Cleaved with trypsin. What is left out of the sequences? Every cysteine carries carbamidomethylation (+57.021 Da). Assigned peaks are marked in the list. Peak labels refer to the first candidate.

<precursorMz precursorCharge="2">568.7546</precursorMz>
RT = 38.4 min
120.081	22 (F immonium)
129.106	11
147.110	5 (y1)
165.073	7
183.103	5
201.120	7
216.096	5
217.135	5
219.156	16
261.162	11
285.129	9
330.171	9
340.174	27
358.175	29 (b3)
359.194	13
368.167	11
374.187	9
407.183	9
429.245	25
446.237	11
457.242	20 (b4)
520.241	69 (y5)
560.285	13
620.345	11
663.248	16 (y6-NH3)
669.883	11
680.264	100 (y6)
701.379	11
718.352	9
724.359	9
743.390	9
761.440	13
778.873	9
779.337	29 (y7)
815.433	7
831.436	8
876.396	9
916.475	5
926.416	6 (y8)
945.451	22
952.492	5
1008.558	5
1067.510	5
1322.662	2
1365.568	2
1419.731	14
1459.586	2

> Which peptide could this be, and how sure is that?
1. (pyro)-QVFVCGNDSK | 99%